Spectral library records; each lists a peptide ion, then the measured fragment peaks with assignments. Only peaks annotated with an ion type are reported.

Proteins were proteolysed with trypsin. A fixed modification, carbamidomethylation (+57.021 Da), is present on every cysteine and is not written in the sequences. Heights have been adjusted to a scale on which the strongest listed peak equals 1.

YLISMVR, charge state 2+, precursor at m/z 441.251
    86.095 0.153 = imm. L/I
    136.075 0.221 = imm. Y
    249.157 0.340 = a2
    277.155 0.272 = b2
    405.230 0.095 = y3
    492.266 0.529 = y4
    587.345 0.034 = y5-H2O
    588.315 0.051 = y5-NH3
    605.348 1.000 = y5
    718.439 0.272 = y6
Conf.: 99%

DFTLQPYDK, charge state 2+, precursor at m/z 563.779
    235.106 1.000 = a2
    522.251 0.714 = y4
    650.320 0.286 = y5
    763.400 0.428 = y6
    864.460 0.714 = y7
Conf.: 98%

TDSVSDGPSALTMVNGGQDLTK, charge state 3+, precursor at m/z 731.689
    86.094 0.257 = imm. L/I
    217.078 0.257 = b2
    248.156 0.143 = y2
    304.118 0.179 = b3
    361.241 0.228 = y3
    385.168 0.350 = b4-H2O
    472.197 0.257 = b5-H2O
    476.273 0.228 = y4
    661.346 0.187 = y6
    718.381 0.627 = y7
    815.402 0.293 = y8-NH3
    832.411 1.000 = y8
    846.364 0.143 = b9
    899.370 0.228 = b10-H2O
    914.470 0.143 = y9-NH3
    917.395 0.443 = b10
    931.483 0.428 = y9
    1113.516 0.493 = b12-H2O
    1163.571 0.285 = y11
Conf.: 99%

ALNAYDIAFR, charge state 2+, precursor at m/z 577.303
    86.098 0.326 = imm. L/I
    157.133 0.326 = a2
    175.116 0.163 = y1
    279.095 0.163 = YD internal
    299.169 0.488 = b3
    322.182 0.163 = y2
    463.217 0.326 = AYDI internal
    506.301 0.814 = y4
    621.345 0.814 = y5
    784.412 1.000 = y6
    855.430 0.814 = y7
    969.487 0.651 = y8
Conf.: 99%